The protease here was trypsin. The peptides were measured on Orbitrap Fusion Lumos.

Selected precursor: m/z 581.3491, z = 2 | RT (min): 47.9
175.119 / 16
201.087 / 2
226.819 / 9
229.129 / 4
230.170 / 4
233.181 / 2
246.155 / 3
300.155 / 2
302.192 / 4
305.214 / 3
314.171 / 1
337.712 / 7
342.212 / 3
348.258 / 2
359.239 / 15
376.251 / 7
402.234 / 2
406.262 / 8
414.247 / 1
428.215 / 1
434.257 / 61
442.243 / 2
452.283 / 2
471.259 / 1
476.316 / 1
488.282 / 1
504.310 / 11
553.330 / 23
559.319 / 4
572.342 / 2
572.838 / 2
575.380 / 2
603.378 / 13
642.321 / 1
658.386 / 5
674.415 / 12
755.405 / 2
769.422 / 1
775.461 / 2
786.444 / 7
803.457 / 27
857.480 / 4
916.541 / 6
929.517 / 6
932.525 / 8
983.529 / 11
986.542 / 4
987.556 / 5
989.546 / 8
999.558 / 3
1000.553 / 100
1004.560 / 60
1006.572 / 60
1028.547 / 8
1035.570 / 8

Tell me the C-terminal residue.
R, arginine.

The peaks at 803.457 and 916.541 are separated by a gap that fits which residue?
The distance between the peaks is 113.084, which fits the residue mass of leucine or isoleucine (L/I), 113.084.

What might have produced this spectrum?
  [TMTpro]-AQVAELAR (confident)

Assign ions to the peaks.
175.119 is y1 | 246.155 is y2 | 359.239 is y3 | 488.282 is y4 | 559.319 is y5 | 658.386 is y6 | 786.444 is y7 | 376.251 is b1 | 504.310 is b2 | 603.378 is b3 | 674.415 is b4 | 803.457 is b5 | 916.541 is b6 | 229.129 is y2-17 | 342.212 is y3-17 | 471.259 is y4-17 | 769.422 is y7-17 | 348.258 is a1 | 476.316 is a2 | 575.380 is a3 | 775.461 is a5 | 572.342 is parent-18^2 | 572.838 is parent-17^2 | 300.155 is VAE internal | 314.171 is AEL internal | 428.215 is QVAE internal | 305.214 is tag ion

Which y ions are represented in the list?
y1, y2, y3, y4, y5, y6 and y7.

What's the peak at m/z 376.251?
m/z 376.251 is b1: the first residue (A), charge 1+.

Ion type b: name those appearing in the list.
b1, b2, b3, b4, b5 and b6.

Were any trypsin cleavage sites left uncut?
It has none.